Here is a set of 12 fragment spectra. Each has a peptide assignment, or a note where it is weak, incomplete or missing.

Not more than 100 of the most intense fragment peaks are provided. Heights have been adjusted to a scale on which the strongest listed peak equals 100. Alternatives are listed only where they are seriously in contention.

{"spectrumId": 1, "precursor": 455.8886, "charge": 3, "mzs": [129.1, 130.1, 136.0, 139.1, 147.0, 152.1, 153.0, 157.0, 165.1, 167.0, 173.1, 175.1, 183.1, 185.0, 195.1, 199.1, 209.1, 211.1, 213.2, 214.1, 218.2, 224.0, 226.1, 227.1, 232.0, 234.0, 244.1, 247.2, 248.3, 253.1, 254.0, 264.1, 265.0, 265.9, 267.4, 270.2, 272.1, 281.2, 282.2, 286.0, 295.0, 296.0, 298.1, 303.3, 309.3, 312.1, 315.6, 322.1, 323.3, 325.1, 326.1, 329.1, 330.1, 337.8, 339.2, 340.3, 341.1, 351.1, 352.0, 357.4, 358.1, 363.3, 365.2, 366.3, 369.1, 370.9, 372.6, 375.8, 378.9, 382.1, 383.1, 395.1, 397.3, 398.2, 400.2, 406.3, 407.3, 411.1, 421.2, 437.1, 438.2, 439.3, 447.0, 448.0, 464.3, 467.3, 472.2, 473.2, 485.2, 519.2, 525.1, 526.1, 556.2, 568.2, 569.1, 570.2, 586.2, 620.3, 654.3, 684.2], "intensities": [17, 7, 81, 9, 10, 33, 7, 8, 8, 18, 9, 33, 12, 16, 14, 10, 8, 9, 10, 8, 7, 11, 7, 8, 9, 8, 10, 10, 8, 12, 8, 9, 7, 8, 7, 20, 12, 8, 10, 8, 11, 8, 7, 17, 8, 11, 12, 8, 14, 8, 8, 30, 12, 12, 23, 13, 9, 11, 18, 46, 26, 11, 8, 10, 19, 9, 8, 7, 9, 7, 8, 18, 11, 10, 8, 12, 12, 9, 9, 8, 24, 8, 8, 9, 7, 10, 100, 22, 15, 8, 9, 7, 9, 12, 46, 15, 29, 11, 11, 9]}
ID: RISDPLTSS[+79.9663]PGR (confidence 60%); RISDPLTS[+79.9663]SPGR (confidence 20%); RISDPLT[+79.9663]SSPGR (confidence 15%)
From protein: DNA replication licensing factor MCM2 (Mcm2, P97310)
Position in protein: 19-30
Assigned peaks (first sequence): y1 (175.1), y2 (232.0), y3 (329.1), y6 (684.2), b2 (270.2), b2++ (136.0), b3 (357.4), b4 (472.2), b5 (569.1), y5-H3PO4 (485.2), a1 (129.1), b9++ or b10-H3PO4++ (519.2), b4 13C (473.2), b5 13C (570.2)

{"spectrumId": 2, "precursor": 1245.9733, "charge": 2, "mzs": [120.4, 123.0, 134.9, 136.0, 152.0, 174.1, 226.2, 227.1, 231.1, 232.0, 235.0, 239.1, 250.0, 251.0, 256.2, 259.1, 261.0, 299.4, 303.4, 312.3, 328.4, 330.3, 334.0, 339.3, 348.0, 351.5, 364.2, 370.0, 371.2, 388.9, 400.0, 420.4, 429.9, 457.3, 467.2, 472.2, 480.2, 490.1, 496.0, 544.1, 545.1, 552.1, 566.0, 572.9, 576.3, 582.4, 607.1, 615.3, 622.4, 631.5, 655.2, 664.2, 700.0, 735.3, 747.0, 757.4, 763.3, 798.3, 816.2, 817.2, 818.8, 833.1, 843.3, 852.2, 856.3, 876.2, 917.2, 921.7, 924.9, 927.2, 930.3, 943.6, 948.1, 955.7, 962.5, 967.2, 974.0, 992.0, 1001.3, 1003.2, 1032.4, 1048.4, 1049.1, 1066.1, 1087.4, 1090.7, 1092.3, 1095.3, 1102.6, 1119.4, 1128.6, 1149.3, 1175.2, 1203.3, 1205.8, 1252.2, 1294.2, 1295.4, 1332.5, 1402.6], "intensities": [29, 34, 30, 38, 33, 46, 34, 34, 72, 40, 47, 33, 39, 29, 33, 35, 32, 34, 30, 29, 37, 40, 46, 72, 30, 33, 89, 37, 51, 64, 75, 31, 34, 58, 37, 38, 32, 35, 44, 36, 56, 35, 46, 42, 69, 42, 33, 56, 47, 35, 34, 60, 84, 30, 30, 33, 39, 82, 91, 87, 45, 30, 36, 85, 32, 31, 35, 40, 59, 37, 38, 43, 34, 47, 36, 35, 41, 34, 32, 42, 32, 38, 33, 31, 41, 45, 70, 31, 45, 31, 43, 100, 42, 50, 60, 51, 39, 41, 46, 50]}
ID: unassigned

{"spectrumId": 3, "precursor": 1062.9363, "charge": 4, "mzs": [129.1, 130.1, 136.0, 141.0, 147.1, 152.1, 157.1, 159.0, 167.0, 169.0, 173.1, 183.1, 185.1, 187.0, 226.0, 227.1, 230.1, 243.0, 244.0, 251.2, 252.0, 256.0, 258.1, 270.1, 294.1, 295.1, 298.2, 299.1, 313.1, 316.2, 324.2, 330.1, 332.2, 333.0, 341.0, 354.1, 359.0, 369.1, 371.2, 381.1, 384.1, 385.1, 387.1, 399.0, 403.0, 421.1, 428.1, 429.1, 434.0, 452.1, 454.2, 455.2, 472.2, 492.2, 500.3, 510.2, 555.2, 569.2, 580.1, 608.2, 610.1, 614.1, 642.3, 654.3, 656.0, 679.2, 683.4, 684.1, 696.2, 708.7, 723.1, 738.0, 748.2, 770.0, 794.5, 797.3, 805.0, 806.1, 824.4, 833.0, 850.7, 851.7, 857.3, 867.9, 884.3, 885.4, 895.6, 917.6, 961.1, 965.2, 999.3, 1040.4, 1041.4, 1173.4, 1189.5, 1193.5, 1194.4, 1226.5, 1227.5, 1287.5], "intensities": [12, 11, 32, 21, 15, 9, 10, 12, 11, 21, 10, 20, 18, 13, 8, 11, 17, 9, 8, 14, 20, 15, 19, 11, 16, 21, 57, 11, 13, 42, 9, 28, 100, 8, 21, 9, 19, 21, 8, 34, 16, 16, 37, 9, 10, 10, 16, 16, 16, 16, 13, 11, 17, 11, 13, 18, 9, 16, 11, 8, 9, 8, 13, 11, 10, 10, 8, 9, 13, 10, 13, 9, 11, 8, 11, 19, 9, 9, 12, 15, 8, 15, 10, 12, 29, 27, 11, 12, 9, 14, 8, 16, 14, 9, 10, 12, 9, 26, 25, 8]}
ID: none found

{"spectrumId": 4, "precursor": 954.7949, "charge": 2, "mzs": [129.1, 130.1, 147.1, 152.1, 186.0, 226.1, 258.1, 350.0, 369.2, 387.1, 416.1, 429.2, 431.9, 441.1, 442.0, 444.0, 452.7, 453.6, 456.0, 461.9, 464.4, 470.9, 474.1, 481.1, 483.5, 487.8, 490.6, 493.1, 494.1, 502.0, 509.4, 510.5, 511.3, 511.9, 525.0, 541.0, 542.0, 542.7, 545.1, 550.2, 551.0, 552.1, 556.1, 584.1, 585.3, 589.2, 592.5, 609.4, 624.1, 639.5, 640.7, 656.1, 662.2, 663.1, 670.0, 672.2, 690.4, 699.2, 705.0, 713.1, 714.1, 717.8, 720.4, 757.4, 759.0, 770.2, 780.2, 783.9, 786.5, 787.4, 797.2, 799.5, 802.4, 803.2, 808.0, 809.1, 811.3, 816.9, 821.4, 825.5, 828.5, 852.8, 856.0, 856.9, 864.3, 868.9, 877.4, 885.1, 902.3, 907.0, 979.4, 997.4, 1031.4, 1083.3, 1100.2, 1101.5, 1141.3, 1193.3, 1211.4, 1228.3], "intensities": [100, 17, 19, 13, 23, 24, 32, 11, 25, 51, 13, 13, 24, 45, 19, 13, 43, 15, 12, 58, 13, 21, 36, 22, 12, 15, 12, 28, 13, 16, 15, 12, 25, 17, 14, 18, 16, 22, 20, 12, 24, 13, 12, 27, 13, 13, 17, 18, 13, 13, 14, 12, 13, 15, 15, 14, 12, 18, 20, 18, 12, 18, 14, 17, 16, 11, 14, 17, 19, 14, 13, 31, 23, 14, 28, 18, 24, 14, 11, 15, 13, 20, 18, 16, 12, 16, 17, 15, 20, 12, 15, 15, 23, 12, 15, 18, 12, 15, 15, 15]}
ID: S[+79.9663]GKNSQEDS[+79.9663]EDS[+79.9663]EEK (confidence 65%); SGKNS[+79.9663]QEDS[+79.9663]EDS[+79.9663]EEK (confidence 35%)
From protein: Nuclear ubiquitous casein and cyclin-dependent kinase substrate 1 (Nucks1, Q80XU3)
Position in protein: 50-64
Assigned peaks (first sequence): y1 (147.1), b7 (811.3), y1-H2O (129.1), y2-H2O (258.1), y3-H2O (387.1), y4-H3PO4 (474.1), y5-H3PO4 (589.2), b4-H3PO4 (369.2), b8-H3PO4 (828.5)

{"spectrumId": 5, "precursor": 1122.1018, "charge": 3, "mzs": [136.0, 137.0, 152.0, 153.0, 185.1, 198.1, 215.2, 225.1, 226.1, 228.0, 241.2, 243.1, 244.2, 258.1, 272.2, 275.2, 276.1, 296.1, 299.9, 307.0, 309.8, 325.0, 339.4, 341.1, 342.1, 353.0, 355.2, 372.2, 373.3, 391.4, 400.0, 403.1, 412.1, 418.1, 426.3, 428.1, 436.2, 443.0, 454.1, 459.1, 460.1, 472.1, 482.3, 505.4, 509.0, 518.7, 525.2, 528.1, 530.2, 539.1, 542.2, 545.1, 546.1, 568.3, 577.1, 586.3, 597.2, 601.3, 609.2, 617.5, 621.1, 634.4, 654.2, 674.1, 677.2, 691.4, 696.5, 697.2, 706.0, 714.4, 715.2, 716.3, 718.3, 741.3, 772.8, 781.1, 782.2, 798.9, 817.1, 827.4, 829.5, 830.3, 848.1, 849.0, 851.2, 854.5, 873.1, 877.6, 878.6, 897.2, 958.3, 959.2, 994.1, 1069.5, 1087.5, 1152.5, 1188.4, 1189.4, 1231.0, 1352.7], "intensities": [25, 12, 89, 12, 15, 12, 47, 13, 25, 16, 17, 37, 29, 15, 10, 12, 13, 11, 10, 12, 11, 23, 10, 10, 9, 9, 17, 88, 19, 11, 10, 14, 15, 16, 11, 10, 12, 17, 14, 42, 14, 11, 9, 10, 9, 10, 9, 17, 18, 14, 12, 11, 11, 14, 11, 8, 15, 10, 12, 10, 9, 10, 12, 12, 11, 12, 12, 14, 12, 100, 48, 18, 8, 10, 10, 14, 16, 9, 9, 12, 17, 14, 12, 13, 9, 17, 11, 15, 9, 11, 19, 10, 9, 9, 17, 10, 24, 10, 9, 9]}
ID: ELVGDTGSQEGDNEQPS[+79.9663]GS[+79.9663]ETEEDPSASPQK (confidence 25%); ELVGDT[+79.9663]GSQEGDNEQPS[+79.9663]GSETEEDPSASPQK (confidence 20%); ELVGDT[+79.9663]GSQEGDNEQPSGS[+79.9663]ETEEDPSASPQK (confidence 15%); ELVGDTGS[+79.9663]QEGDNEQPS[+79.9663]GSETEEDPSASPQK (confidence 10%)
Assigned peaks (first sequence): y2 (275.2), y3 (372.2), y4 (459.1), y5 (530.2), y7 (714.4), y10 (1087.5), b2 (243.1), y3-NH3 (355.2), y10-H2O (1069.5), b2-H2O (225.1), b7-H2O (654.2), b8-H2O (741.3), a2 (215.2), y9 or y17-H2O++ (958.3), y11 or b12 (1188.4), y3 13C (373.3), y4 13C (460.1), y7 13C (715.2)

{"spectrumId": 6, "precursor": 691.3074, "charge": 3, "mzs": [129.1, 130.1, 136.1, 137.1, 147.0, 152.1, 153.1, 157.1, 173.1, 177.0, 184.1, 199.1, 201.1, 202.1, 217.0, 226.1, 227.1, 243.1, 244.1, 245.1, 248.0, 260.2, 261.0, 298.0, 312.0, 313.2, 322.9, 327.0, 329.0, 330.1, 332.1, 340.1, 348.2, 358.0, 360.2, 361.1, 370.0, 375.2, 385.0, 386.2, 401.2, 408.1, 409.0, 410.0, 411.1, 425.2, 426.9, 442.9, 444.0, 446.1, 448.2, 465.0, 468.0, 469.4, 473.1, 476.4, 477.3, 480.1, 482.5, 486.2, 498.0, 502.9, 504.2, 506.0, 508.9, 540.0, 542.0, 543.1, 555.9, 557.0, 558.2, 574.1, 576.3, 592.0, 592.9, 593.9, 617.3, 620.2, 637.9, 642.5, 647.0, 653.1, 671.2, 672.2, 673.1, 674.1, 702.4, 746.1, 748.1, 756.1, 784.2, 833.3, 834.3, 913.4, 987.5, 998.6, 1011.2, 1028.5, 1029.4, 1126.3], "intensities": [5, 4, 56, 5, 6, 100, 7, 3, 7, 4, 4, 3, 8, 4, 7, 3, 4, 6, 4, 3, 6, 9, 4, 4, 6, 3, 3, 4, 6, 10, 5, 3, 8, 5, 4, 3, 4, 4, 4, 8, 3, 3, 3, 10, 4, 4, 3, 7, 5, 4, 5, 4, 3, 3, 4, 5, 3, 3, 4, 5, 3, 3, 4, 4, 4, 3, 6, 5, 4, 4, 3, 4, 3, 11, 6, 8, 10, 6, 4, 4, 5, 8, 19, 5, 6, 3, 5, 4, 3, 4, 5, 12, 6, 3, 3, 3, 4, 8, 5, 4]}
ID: RNDSS[+79.9663]ELEDLSELEDLK (confidence 85%); RNDS[+79.9663]SELEDLSELEDLK (confidence 15%)
Share of listed intensity explained: 25%
From protein: SWI/SNF-related matrix-associated actin-dependent regulator of chromatin subfamily A containing DEAD/H box 1 (Smarcad1, Q04692)
Position in protein: 141-157
Stretches of unproven order: R1-N2, S4-D9, S11-E12
Assigned peaks (first sequence): y1 (147.0), y2 (260.2), y3 (375.2), y4 (504.2), y5 (617.3), y7 (833.3), b2++ (136.1), b3 (386.2), b9 (1126.3), b6-H3PO4 (671.2), b8-H3PO4 (913.4), b9-H3PO4 (1028.5), b6-H3PO4 13C (672.2), y7 13C (834.3), b9-H3PO4 13C (1029.4)

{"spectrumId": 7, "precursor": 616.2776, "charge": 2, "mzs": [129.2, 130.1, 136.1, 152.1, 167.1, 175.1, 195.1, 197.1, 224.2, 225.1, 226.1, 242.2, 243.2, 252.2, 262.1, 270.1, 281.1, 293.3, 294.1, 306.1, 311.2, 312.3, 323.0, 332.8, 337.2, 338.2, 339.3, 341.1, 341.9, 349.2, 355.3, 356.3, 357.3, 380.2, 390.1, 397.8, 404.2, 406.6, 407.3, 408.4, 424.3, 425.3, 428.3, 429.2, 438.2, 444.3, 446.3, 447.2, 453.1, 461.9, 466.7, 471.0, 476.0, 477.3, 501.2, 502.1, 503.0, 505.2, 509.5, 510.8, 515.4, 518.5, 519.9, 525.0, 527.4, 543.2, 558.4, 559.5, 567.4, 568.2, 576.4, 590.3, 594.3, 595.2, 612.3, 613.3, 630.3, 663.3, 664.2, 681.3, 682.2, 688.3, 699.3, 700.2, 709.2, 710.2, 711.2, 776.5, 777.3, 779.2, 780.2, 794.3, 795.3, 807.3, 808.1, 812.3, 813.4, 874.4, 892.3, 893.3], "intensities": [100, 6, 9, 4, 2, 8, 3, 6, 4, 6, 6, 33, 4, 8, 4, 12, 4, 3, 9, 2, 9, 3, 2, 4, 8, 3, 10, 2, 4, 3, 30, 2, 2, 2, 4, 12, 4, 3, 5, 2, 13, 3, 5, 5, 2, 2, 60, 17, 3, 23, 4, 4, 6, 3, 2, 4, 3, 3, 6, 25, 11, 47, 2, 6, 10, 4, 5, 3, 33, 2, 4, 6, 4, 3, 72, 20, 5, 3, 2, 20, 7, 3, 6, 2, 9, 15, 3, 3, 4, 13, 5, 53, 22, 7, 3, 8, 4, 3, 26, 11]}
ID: LKLS[+79.9663]PS[+79.9663]PSSR (confidence 99%)
Share of listed intensity explained: 41%
Stretches of unproven order: L1-K2, P5-S6
Assigned peaks: y1 (175.1), y2 (262.1), y3 (349.2), y4 (446.3), y6 (710.2), b2 (242.2), b3 (355.3), y4-H2O (428.3), y5-H3PO4 (515.4), y6-H3PO4 (612.3), y7-H3PO4 (779.2), y8-H3PO4 (892.3), y9-H3PO4++ (510.8), b2-H2O (224.2), b2-NH3 (225.1), b3-H2O (337.2), b4-H3PO4 (424.3), b6-H3PO4 (688.3), parent-H3PO4++ (567.4), b3 13C (356.3), b4-H3PO4 13C (425.3), y4 13C (447.2), y6 13C (711.2), y7-H3PO4 13C (780.2), y8-H3PO4 13C (893.3)

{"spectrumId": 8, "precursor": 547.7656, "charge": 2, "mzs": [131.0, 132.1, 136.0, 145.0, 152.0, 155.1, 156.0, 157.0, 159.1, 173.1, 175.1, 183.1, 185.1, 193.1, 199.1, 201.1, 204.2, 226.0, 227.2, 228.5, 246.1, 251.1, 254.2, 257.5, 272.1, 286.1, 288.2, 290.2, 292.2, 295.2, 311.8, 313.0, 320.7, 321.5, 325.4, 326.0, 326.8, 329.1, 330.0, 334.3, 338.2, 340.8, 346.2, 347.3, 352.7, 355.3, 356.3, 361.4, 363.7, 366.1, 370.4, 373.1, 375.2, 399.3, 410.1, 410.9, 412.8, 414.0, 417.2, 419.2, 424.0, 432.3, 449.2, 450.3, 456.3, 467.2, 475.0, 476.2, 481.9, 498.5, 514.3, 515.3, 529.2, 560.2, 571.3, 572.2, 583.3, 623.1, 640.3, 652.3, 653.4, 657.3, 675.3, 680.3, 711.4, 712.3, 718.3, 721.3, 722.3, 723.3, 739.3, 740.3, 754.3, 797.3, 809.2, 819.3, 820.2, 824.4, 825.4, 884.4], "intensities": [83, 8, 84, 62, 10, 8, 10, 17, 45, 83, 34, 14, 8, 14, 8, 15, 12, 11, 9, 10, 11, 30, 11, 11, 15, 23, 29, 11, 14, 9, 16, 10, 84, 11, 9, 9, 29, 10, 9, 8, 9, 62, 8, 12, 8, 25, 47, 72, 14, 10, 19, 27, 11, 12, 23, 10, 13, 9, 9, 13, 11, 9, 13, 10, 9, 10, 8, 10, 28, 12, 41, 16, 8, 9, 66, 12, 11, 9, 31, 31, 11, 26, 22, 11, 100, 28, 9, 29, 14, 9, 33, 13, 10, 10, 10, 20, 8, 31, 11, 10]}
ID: TALAS[+79.9663]PTPTR (confidence 95%)
Share of listed intensity explained: 33%
From protein: Smoothelin (Smtn, Q921U8)
Position in protein: 353-362
Stretches of unproven order: T1-A2, A4-S5, P6-T7
Assigned peaks: y1 (175.1), y3 (373.1), y5 (571.3), y7 (809.2), b2 (173.1), b3 (286.1), b8 (819.3), y1-H2O (157.0), y6-H3PO4 (640.3), y6-H3PO4++ (320.7), y7-H3PO4 (711.4), y8-H3PO4 (824.4), b2-H2O (155.1), a2 (145.0), a4 (329.1), b8-H3PO4 or y6-NH3 (721.3), y5 13C (572.2), y7-H3PO4 13C (712.3), b8 13C (820.2), y8-H3PO4 13C (825.4)

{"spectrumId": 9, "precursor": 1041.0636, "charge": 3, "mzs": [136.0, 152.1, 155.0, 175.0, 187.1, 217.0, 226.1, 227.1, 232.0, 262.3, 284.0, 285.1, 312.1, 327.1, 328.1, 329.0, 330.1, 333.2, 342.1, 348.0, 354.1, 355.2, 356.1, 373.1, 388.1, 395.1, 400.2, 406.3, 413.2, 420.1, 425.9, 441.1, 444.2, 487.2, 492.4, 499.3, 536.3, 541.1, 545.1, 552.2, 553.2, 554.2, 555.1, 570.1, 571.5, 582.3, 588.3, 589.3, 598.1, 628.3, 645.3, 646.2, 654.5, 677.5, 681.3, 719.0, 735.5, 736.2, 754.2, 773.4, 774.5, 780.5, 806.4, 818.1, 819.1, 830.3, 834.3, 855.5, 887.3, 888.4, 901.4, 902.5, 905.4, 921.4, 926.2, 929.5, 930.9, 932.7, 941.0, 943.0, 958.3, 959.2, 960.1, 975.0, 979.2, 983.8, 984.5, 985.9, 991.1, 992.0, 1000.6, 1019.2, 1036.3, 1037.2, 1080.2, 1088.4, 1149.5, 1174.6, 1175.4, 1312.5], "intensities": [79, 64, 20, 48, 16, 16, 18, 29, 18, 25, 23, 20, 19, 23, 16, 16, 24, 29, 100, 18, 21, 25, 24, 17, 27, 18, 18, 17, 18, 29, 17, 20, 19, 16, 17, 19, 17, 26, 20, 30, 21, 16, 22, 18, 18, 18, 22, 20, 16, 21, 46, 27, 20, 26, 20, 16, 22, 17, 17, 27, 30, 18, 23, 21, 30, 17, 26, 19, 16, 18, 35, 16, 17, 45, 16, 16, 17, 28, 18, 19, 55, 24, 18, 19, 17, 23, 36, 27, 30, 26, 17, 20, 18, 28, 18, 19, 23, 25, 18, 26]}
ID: unidentified

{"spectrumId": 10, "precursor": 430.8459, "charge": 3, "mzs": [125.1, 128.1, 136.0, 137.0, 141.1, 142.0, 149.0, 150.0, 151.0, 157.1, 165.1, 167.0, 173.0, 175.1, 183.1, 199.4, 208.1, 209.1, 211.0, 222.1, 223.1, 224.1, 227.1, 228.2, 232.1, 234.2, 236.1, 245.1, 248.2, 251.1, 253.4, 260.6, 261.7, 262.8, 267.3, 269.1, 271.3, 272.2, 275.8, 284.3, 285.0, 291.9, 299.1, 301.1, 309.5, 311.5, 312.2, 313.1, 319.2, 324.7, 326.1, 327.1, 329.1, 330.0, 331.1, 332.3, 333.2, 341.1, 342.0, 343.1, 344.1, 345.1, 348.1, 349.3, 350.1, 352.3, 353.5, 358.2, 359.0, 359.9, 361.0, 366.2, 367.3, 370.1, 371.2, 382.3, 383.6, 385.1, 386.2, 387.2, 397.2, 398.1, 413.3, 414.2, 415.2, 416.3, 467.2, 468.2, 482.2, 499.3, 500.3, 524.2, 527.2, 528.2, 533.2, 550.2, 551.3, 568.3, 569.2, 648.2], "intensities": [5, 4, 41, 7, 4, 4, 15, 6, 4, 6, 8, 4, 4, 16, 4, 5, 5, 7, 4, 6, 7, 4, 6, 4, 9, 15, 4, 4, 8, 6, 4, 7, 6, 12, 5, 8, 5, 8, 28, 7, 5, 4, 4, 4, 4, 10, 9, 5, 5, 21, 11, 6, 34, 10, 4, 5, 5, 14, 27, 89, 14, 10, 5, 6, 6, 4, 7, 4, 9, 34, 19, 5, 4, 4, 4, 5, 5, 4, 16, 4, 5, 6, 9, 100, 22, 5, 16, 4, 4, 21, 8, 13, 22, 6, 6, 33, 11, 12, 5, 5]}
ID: RADALT[+79.9663]SS[+79.9663]PGR (confidence 40%); RADALT[+79.9663]S[+79.9663]SPGR (confidence 35%); RADALTS[+79.9663]S[+79.9663]PGR (confidence 25%)
From protein: DNA replication licensing factor MCM2 (Mcm2, P97310)
Position in protein: 34-44
Assigned peaks (first sequence): y1 (175.1), y2 (232.1), y3 (329.1), b3 (343.1), b4 (414.2), b5 (527.2), y3-NH3 (312.2), a4 (386.2), b4 13C (415.2), b5 13C (528.2)

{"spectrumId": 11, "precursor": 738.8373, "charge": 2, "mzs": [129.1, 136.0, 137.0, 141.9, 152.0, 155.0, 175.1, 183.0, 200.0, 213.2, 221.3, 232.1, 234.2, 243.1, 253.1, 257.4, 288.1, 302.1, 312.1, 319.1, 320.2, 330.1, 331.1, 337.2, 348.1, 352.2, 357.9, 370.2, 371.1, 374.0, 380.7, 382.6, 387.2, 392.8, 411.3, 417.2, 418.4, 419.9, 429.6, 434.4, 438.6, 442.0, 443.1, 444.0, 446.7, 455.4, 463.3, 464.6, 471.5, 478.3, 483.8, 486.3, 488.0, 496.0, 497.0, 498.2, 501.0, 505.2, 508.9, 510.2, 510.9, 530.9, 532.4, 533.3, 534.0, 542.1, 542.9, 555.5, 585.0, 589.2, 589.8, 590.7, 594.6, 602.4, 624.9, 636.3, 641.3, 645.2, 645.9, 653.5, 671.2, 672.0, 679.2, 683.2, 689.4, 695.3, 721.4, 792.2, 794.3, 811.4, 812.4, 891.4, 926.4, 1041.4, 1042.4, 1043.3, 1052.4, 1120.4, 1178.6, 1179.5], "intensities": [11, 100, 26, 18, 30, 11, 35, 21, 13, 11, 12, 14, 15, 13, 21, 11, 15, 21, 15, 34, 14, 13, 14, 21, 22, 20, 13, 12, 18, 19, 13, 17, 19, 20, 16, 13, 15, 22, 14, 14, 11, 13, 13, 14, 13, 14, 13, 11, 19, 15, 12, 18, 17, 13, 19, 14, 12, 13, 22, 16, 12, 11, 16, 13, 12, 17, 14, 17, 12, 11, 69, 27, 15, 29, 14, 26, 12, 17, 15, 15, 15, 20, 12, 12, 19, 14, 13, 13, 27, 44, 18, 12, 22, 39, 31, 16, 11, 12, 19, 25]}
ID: AQHDDQQS[+79.9663]VVLR isolated at M+1 (confidence 99%)
Share of listed intensity explained: 28%
From protein: Arf-GAP with Rho-GAP domain, ANK repeat and PH domain-containing protein 3 (Arap3, Q8R5G7)
Position in protein: 1319-1330
Stretches of unproven order: A1-Q2
Assigned peaks: y1 (175.1), y2 (288.1), y3 (387.2), y4 (486.3), y5 (653.5), y7++ (455.4), b2 (200.0), b3 (337.2), b6 (695.3), y3-NH3 (370.2), y5-H3PO4 (555.5), y7-H3PO4 (811.4), y8-H3PO4 (926.4), y9-H3PO4 (1041.4), y10-H3PO4 (1178.6), y10-H3PO4++ (589.8), b2-NH3 (183.0), b3-H2O (319.1), parent-H3PO4++ (689.4), y7-H3PO4 13C (812.4), y9-H3PO4 13C (1042.4)

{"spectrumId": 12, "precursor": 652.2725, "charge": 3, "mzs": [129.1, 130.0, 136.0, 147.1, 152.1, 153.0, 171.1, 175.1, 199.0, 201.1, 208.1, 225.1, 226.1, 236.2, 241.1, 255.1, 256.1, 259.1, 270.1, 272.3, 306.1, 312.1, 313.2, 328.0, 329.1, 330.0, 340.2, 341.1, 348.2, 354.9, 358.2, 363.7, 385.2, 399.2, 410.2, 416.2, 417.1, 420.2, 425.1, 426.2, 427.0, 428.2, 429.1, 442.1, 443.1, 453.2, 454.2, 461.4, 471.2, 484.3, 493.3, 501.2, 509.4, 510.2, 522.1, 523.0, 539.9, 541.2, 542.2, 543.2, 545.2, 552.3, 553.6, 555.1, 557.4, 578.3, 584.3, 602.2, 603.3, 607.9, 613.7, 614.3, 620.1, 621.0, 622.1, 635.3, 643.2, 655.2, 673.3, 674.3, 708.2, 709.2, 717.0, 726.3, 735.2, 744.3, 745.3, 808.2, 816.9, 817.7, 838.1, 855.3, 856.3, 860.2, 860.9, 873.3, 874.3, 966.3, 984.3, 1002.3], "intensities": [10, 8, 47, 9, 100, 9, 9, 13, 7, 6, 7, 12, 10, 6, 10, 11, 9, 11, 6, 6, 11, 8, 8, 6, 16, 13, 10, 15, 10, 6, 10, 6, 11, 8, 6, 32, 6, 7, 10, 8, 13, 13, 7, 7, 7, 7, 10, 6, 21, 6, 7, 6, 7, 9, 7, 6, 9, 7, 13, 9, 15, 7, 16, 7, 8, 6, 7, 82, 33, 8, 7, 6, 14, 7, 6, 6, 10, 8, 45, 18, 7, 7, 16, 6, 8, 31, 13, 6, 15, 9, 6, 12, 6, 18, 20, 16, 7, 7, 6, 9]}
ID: QGTAIGS[+79.9663]EEEEAAGESGPR (confidence 99%)
Share of listed intensity explained: 39%
From protein: G patch domain-containing protein 4 (Gpatch4, Q3TFK5)
Position in protein: 252-270
Stretches of unproven order: Q1-A4, G6-E9
Assigned peaks: y1 (175.1), y2 (272.3), y3 (329.1), y4 (416.2), y5 (545.2), y6 (602.2), y7 (673.3), y8 (744.3), y9 (873.3), y10 (1002.3), b4 (358.2), b5 (471.2), b10++ (542.2), y2-NH3 (255.1), y3-NH3 (312.1), y4-NH3 (399.2), y7-H2O (655.2), b4-NH3 (341.1), b5-H2O (453.2), b5-NH3 (454.2), a3 (259.1), b9-H3PO4 or y9-H2O (855.3), y4 13C (417.1), y6 13C (603.3), y7 13C (674.3), y8 13C (745.3), y9 13C (874.3)

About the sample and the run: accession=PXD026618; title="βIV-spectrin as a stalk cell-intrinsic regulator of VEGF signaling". The biological source of the sample is Mus musculus. The data come from Orbitrap Fusion Lumos. MS2 resolution: low (0.5 m/z tolerance).